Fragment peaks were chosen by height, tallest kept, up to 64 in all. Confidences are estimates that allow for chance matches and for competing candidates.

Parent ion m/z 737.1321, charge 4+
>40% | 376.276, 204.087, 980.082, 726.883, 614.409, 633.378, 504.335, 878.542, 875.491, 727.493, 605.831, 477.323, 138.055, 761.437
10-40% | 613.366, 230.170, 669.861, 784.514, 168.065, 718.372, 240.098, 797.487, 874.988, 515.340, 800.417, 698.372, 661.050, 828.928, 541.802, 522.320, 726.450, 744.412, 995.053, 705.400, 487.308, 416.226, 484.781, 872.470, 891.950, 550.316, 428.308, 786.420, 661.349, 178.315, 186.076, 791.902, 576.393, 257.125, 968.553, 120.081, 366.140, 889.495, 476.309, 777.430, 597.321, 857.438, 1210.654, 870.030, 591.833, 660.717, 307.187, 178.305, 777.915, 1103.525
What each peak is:
* 376.276 = y1
* 504.335 = y2
* 633.378 = y3
* 761.437 = y4
* 889.495 = y5
* 476.309 = b2
* 613.366 = b3
* 307.187 = b3++
* 726.450 = b4
* 797.487 = b5
* 968.553 = b7
* 484.781 = b7++
* 541.802 = b8++
* 1210.654 = b9
* 605.831 = b9++
* 669.861 = b10++
* 698.372 = b11++
* 726.883 = b12++
* 800.417 = b13++
* 828.928 = b14++
* 857.438 = b15++
* 487.308 = y2-NH3
* 744.412 = y4-NH3
* 872.470 = y5-NH3
* 597.321 = b9-NH3++
* 661.349 = b10-NH3++
* 718.372 = b12-NH3++
* 791.902 = b13-NH3++
* 891.950 = b16-H2O++
* 257.125 = QQ internal
* 120.081 = imm. F
* 230.170 = tag ion
Leading candidate: (+229.16)-VFHLAGNNQQGGFGGSQQQQEQK(+229.16)
Est. probability: 0.99
Formula: C121[13C]8H199N37[15N]2O40
Precursor mass error: +1.6 ppm
Share of listed intensity explained: 50%
Precursor neutral mass: 2944.499 Da
Order not fixed by the main ion series: V1-F2, G6-N7, S16-Q18

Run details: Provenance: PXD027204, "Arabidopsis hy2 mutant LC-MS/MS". The sample was obtained from Arabidopsis thaliana. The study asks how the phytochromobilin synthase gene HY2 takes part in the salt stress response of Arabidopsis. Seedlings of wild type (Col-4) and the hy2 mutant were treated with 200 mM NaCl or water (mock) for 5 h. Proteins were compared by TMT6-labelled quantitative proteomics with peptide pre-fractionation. Experimental condition: strain: Col-4; material: seedlings; genotype: wild type; medium: half-strength Murashige and Skoog, 1% sucrose, agar; fraction: 5. The peptides result from digestion with trypsin. Instrument used: Orbitrap Fusion Lumos. Fragmentation used: HCD.